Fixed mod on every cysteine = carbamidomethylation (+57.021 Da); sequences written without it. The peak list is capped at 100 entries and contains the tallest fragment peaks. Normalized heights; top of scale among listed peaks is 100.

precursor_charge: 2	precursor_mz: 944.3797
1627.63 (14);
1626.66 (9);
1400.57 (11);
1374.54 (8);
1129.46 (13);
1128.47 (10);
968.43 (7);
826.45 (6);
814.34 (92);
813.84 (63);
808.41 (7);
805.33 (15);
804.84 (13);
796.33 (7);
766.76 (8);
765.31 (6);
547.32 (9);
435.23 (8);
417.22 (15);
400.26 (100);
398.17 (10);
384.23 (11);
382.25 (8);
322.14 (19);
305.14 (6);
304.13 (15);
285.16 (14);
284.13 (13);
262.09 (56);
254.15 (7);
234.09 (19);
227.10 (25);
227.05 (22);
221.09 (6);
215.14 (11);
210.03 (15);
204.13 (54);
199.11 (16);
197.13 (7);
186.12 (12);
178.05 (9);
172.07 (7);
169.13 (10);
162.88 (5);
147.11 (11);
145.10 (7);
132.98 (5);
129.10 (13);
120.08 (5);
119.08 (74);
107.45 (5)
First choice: TCPEGNTCCCTFPVGK
Confidence in the match: very strong, 99%
Modified residues: only the fixed ones
Chemical formula: C75H118N22O27S4
Cleavages seen: 10 of 15
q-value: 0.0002
From protein: Granulins domain-containing protein (AXG93_223s1220, A0A176W807)
Observed mass: 1886.745 Da
Residues the ladder does not order: T1-C2, G5-T7, C10-T11, P13-V14
Labelled peaks: 400.26 y4+; 814.34 y14++ iso1; 813.84 y14++; 262.09 b2+; 204.13 y2+; 227.10 int(PE); 234.09 a2+; 199.11 int(PE-CO); 805.33 y14-NH3++; 129.10 y1-H2O+; 804.84 y14-H2O++; 284.13 int(PEG); 186.12 y2-H2O+; 147.11 y1+; 1400.57 y12+; 398.17 int(PEGN); 1128.47 y9+; 169.13 int(PV-CO); 1626.66 y14+; 547.32 y5+; 382.25 y4-H2O+; 808.41 y7+; 968.43 y8+; 197.13 int(PV); 172.07 int(GN); 254.15 int(PVG); 765.31 y13++; 120.08 F immonium

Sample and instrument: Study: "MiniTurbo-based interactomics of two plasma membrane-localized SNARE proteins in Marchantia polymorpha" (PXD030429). Sample: Marchantia polymorpha. Proteins were cut into peptides with trypsin. Instrument and fragmentation method: Q Exactive, HCD.